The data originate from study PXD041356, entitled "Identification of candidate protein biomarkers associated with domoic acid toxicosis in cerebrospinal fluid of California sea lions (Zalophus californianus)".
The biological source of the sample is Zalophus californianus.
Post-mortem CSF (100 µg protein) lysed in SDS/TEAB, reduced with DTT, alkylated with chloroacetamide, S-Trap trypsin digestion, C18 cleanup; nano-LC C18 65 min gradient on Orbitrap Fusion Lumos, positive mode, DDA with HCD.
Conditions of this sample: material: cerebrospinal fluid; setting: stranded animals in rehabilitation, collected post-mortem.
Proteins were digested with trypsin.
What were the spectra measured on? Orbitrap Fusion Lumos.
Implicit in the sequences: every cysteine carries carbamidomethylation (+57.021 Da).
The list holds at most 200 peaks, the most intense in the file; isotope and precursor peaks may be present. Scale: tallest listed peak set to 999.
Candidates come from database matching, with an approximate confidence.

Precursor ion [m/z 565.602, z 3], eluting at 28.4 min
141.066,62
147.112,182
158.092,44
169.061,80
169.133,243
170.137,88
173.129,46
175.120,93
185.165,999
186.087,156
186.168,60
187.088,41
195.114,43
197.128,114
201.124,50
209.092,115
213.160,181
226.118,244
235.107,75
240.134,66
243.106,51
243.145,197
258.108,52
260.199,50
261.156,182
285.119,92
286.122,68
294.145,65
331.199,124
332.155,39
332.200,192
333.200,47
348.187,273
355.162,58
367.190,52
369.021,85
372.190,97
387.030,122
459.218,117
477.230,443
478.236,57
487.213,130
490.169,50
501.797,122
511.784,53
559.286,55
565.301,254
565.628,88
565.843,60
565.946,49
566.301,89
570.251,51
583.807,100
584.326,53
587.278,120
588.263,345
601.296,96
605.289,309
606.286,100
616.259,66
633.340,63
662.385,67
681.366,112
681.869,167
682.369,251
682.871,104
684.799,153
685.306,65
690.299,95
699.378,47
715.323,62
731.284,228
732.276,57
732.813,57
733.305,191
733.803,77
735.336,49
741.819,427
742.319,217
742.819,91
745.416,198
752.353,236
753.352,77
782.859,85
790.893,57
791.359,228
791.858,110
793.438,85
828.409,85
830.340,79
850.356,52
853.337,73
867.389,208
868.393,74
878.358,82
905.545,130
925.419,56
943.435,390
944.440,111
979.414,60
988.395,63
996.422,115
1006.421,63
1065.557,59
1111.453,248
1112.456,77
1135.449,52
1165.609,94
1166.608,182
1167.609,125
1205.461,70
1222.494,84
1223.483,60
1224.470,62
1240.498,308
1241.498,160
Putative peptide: LVNKEDEDFQESNK
P(correct): 99%
Matched intensity: 53%; Backbone bonds with an ion: 13 of 13; Source protein: Ceruloplasmin (LOC113918504, A0A6J2CL08); Protein's organism: Zalophus californianus; Precursor neutral mass: 1693.784 Da
Ions assigned: 147.112 -> y1, 185.165 -> a2, 186.168 -> a2 13C, 213.160 -> b2, 243.145 -> y2-H2O, 258.108 -> internal-QE, 261.156 -> y2, 294.145 -> y5-H2O++, 348.187 -> y3, 372.190 -> internal-NKE, 459.218 -> y4-H2O, 477.230 -> y4, 478.236 -> y4 13C, 487.213 -> internal-NKED, 587.278 -> y5-H2O, 588.263 -> y5-NH3, 605.289 -> y5, 684.799 -> y11++, 685.306 -> y11++ 13C, 732.813 -> y12-H2O++, 733.305 -> y12-NH3++, 733.803 -> y12-NH3++ 13C, 735.336 -> y6-NH3, 741.819 -> y12++, 742.319 -> y12++ 13C, 742.819 -> y12++ 13C2, 752.353 -> y6, 753.352 -> y6 13C, 791.359 -> y13++, 791.858 -> y13++ 13C, 828.409 -> b7, 850.356 -> y7-NH3, 867.389 -> y7, 868.393 -> y7 13C, 925.419 -> b8-H2O, 943.435 -> b8, 944.440 -> b8 13C, 996.422 -> y8, 1111.453 -> y9, 1112.456 -> y9 13C, 1222.494 -> y10-H2O, 1240.498 -> y10, 1241.498 -> y10 13C